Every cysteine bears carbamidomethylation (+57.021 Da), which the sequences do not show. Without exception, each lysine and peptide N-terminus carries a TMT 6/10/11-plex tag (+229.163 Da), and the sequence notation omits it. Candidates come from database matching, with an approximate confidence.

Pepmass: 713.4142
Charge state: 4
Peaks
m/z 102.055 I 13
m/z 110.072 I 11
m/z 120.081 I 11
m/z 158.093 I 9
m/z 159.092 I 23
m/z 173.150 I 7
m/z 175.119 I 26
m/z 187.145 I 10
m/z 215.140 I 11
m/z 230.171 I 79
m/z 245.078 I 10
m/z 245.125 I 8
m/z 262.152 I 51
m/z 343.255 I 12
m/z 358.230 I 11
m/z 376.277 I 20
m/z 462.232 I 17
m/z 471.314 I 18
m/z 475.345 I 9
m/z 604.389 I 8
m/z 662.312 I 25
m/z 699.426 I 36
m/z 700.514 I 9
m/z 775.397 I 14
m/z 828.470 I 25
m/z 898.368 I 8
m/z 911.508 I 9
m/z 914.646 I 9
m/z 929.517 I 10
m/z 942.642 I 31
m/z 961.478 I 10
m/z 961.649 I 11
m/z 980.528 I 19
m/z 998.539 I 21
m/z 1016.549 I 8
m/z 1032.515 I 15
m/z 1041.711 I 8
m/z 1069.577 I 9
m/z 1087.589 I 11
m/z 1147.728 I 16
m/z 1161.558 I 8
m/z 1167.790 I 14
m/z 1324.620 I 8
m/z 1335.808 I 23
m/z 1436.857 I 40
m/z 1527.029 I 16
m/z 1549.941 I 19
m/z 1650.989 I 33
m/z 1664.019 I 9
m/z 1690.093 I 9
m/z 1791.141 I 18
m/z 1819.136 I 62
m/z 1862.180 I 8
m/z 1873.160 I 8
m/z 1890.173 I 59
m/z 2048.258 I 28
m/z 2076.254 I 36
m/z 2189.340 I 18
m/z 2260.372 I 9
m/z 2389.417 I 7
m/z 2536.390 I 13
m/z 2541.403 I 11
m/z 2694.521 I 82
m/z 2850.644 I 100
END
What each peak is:
- 2850.64: precursor
- 230.17: intact tag
- 1819.14: b9
- 1890.17: b10
- 262.15: y2
- 2076.25: b11
- 942.64: b4
- 2048.26: a11
- 175.12: y1
- 662.31: y6
- 159.09: Imm-W
- 2189.34: b12
- 1791.14: a9
- 462.23: y4
- 1527.03: b7
- 1032.52: y9
- 775.40: y7
- 102.06: Imm-E
- 343.26: b1
- 961.48: y8
- 158.09: y1-NH3
- 700.51: b2
- 2260.37: b13
- 914.65: a4
- 1690.09: b8
- 245.13: y2-NH3
- 1324.62: y11
- 1041.71: b5
- 1862.18: a10
- 1161.56: y10
- 1873.16: b10-NH3
- 2389.42: b14
Ranked matches: {"LKLEVQKYEAWLAEAESR": "very high, 99%"}
PTMs: only the fixed ones; Chemical formula: C122[13C]12H215N28[15N]3O36; Matched intensity: 58%; Cleavages seen: 14 of 17; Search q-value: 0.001

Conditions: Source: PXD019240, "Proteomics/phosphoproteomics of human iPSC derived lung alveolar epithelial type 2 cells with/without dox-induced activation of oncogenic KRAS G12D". Taxon: Homo sapiens. Experimental condition: strain: iPSC line with NKX2-1 GFP and SFTPC tdTomato reporters; material: iPSC-derived alveolar epithelial type 2 cells; genotype: doxycycline-inducible KRAS G12D in AAVS1; extract: whole proteome; tmt mix: doxycycline vs vehicle. The peptides result from digestion with trypsin. MS/MS acquired on Q Exactive HF-X. Processing: isotope clusters collapsed and converted to charge 1; other peaks left as measured.